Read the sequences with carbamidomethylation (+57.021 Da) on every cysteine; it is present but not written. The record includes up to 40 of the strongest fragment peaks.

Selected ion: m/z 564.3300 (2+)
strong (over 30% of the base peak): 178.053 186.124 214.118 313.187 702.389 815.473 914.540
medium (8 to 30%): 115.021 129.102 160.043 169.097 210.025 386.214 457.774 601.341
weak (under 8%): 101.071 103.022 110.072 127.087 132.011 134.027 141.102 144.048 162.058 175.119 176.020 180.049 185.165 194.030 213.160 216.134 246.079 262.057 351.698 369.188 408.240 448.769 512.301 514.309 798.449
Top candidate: NVVLTSKPNR (0.99)
Error: -0.4 ppm
Bonds covered: 7 of 9
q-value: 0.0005
Measured neutral mass: 1126.645 Da
Order taken from the database: N1-V2, P8-N9
Identified fragments: y1 (175.12), internal VL-CO (185.17), a2 (186.12), internal VL (213.16), b2 (214.12), internal SK (216.13), b3 (313.19), y6++ (351.70), y3-NH3 (369.19), y3 (386.21), y7++ (408.24), y8-H2O++ (448.77), y8++ (457.77), y4 (514.31), y5 (601.34), y6 (702.39), y7-NH3 (798.45), y7 (815.47), y8 (914.54)

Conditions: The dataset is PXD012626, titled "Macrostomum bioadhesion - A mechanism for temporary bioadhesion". This sample is of Macrostomum lignano origin. Peptides were generated by digestion with trypsin. The fragmentation method was HCD, and the measurements were made on Q Exactive.